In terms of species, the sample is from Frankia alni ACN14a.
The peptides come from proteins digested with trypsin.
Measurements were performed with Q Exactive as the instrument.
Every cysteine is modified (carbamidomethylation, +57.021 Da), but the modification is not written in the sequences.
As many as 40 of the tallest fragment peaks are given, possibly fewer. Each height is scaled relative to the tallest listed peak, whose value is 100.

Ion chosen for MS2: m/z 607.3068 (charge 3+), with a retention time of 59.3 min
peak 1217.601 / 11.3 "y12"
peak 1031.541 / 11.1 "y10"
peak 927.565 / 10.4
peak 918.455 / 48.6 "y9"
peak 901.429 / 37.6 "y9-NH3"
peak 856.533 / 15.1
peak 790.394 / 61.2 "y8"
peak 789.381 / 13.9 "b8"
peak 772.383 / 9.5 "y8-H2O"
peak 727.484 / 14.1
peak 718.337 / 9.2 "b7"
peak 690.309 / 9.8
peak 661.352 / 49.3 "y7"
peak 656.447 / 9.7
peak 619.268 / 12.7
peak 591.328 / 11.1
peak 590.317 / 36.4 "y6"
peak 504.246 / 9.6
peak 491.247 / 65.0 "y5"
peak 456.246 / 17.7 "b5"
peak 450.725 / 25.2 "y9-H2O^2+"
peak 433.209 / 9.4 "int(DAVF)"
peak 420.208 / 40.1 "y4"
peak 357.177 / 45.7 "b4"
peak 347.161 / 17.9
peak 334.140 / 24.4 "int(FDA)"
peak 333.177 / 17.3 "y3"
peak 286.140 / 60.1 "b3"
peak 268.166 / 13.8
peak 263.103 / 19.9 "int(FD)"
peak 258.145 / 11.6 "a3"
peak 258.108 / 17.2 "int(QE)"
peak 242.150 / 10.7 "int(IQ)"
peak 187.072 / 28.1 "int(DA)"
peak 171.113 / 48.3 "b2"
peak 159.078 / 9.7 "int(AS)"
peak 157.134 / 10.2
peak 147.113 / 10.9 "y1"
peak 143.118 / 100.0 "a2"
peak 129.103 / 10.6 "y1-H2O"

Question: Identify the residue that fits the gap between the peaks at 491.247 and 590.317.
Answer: The spacing comes out at 99.070. That corresponds to valine (V), residue mass 99.068.

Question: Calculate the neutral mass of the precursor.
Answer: 1818.899 Da, which is the difference m/z − 1.00728 multiplied by 3.

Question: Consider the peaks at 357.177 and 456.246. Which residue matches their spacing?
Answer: The distance between the peaks is 99.069, which fits the residue mass of valine (V), 99.068.

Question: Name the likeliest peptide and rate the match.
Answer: AVDAVFDAIQEAVASGEK (near certain)

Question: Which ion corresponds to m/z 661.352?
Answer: You are looking at y7 at m/z 661.352, which corresponds to the last 7 residues (AVASGEK), charge 1+.

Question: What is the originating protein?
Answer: DNA-binding protein HU-beta, NS1 (HU-1) (hupB, Q0RDK9), residues 24 to 41.

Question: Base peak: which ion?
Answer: That peak, m/z 143.118, is a2: the first 2 residues (AV), charge 1+, minus CO.